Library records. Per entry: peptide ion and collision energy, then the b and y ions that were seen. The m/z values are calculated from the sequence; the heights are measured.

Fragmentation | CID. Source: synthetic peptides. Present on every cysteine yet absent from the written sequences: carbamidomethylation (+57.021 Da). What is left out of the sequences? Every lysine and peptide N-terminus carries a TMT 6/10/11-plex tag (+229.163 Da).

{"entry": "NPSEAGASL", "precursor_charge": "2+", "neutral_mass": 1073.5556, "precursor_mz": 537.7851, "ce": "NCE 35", "peaks": [[219.134, 41, "y2"], [290.171, 2, "y3"], [344.213, 14, "b1"], [347.193, 4, "y4"], [418.230, 18, "y5"], [441.266, 18, "b2"], [657.341, 18, "b4"], [728.378, 20, "b5"], [731.357, 8, "y8"], [785.399, 8, "b6"], [856.436, 100, "b7"], [943.468, 4, "b8"]]}

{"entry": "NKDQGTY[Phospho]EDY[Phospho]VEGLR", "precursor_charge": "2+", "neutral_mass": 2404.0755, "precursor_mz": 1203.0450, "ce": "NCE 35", "peaks": [[345.224, 2, "y3"], [474.267, 2, "y4"], [573.336, 2, "y5"], [673.331, 2, "b7++"], [701.471, 9, "b2"], [702.760, 2, "y10++"], [737.853, 3, "b8++"], [816.498, 100, "b3"], [916.881, 2, "b10++"], [931.392, 4, "y7"], [944.557, 12, "b4"], [966.415, 2, "b11++"], [1001.578, 3, "b5"], [1030.936, 2, "b12++"], [1031.442, 4, "y14++"], [1059.447, 1, "b13++"], [1102.626, 4, "b6"], [1115.989, 3, "b14++"], [1303.464, 2, "y9"], [1345.655, 2, "b7"], [1404.512, 2, "y10"], [1461.533, 6, "y11"], [1474.698, 18, "b8"], [1589.725, 26, "b9"], [1704.619, 3, "y13"]]}

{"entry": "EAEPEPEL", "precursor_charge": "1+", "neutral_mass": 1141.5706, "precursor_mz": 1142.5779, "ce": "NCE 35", "peaks": [[358.197, 6, "y3"], [359.213, 12, "b1"], [430.250, 15, "b2"], [559.292, 99, "b3"], [584.293, 7, "y5"], [656.345, 9, "b4"], [784.372, 2, "y7"], [785.388, 100, "b5"], [882.441, 3, "b6"], [1011.483, 38, "b7"]]}

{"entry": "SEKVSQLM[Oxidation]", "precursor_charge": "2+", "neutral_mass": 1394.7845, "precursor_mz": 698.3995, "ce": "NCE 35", "peaks": [[279.137, 5, "y2"], [317.202, 3, "b1"], [446.245, 12, "b2"], [451.789, 15, "b4++"], [494.228, 3, "y4"], [495.305, 13, "b5++"], [540.302, 1, "y7++"], [559.335, 58, "b6++"], [593.296, 4, "y5"], [615.877, 100, "b7++"], [803.503, 4, "b3"], [902.571, 14, "b4"], [950.554, 6, "y6"], [989.603, 7, "b5"], [1079.597, 2, "y7"], [1117.662, 6, "b6"], [1230.746, 3, "b7"]]}

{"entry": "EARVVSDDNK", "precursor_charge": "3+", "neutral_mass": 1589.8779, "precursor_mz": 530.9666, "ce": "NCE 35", "peaks": [[188.642, 1, "y1++"], [293.679, 7, "b3++"], [303.176, 2, "y3++"], [343.213, 3, "b4++"], [359.213, 10, "b1"], [360.690, 3, "y4++"], [376.276, 14, "y1"], [392.748, 4, "b5++"], [404.206, 2, "y5++"], [430.250, 6, "b2"], [436.264, 6, "b6++"], [453.740, 3, "y6++"], [490.319, 54, "y2"], [493.777, 100, "b7++"], [503.274, 19, "y7++"], [551.291, 88, "b8++"], [581.325, 4, "y8++"], [586.351, 3, "b3"], [605.346, 38, "y3"], [608.312, 11, "b9++"], [616.843, 32, "y9++"], [685.419, 4, "b4"], [720.373, 9, "y4"], [807.405, 9, "y5"], [906.473, 3, "y6"], [986.547, 2, "b7"], [1005.541, 2, "y7"], [1101.574, 2, "b8"]]}

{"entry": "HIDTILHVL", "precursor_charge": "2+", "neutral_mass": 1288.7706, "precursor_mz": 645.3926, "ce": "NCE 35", "peaks": [[231.170, 3, "y2"], [368.229, 2, "y3"], [405.240, 1, "b5++"], [461.782, 1, "b6++"], [462.282, 2, "y8++"], [480.313, 4, "b2"], [481.313, 2, "y4"], [530.311, 42, "b7++"], [579.845, 73, "b8++"], [594.397, 68, "y5"], [595.340, 100, "b3"], [695.445, 2, "y6"], [696.388, 2, "b4"], [809.472, 6, "b5"], [810.472, 2, "y7"], [922.556, 13, "b6"], [923.556, 6, "y8"], [1059.615, 3, "b7"]]}

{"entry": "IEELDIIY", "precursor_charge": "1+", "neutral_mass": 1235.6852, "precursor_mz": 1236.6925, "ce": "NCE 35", "peaks": [[472.297, 6, "b2"], [601.339, 13, "b3"], [714.424, 11, "b4"], [829.450, 100, "b5"], [942.535, 87, "b6"], [1055.619, 83, "b7"]]}

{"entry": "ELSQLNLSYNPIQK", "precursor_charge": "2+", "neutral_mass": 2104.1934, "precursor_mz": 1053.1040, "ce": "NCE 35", "peaks": [[359.213, 18, "b1"], [376.276, 29, "y1"], [472.297, 20, "b2"], [504.334, 31, "y2"], [539.808, 1, "y7++"], [559.329, 20, "b3"], [596.350, 2, "y8++"], [617.418, 4, "y3"], [653.372, 2, "y9++"], [687.387, 51, "b4"], [709.914, 1, "y10++"], [714.471, 100, "y4"], [800.472, 53, "b5"], [817.459, 3, "y12++"], [828.514, 56, "y5"], [874.001, 1, "y13++"], [914.514, 51, "b6"], [991.577, 36, "y6"], [1027.599, 60, "b7"], [1078.609, 59, "y7"], [1114.631, 30, "b8"], [1191.693, 27, "y8"], [1277.694, 17, "b9"], [1305.736, 47, "y9"], [1391.737, 52, "b10"], [1418.820, 19, "y10"], [1488.790, 3, "b11"], [1546.879, 5, "y11"], [1601.874, 12, "b12"], [1633.911, 13, "y12"], [1729.932, 15, "b13"], [1746.995, 10, "y13"]]}